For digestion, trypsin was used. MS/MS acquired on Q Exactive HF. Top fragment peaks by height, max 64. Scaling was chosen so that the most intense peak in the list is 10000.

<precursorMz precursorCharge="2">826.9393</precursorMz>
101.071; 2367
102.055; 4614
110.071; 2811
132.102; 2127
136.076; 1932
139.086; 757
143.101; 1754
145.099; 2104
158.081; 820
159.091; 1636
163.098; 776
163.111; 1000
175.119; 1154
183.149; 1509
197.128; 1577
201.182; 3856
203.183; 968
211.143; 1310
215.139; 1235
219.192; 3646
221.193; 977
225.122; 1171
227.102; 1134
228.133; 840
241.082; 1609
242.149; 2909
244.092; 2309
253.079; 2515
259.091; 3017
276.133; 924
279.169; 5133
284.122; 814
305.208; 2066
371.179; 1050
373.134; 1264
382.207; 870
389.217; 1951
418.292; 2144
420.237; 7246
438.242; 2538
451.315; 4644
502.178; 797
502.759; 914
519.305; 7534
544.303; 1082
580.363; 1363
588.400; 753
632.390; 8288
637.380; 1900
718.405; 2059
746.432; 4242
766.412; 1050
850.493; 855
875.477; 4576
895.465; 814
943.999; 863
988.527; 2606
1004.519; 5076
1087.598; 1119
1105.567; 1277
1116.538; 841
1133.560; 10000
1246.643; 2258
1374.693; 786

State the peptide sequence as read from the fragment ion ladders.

The precursor is at m/z 826.9393, its charge is 2+, and its neutral mass is 1651.864 Da.

b series from the N-terminal end, starting value H+ (1.007):
b1 420.237: +419.230 = D with the terminal +304.21
b2 519.305: +99.068 = V
b3 632.390: +113.085 = L/I
b4 746.432: +114.042 = N
b5 875.477: +129.045 = E
b6 1004.519: +129.042 = E
b7 1133.560: +129.041 = E
b8 1246.643: +113.083 = L/I
b9 1374.693: +128.050 = Q
Difference between MH+ less water and the last b ion: 260.17 = a gap, perhaps F + L/I

These singly charged ions give only part of the sequence: [iTRAQ8plex]-DVLNEEELQ<gap 260.17>. L stands for leucine or isoleucine, which have the same mass.

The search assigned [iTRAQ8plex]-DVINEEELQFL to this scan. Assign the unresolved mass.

260.17: FL, 260.152 by calculation
Calculated mass 1651.861 Da; observed 1651.864 Da.

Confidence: 99%
Fragment assignments:
ion	m/z
immonium Q	101.071
immonium E	102.055
y1	132.102
y2	279.169
int. NEE	373.134
y3-H2O	389.217
b1	420.237
int. NEEE	502.178
b2	519.305
b3	632.390
b4	746.432
b5	875.477
b6	1004.519
a7	1105.567
b7-NH3	1116.538
b7	1133.560
b8	1246.643
b9	1374.693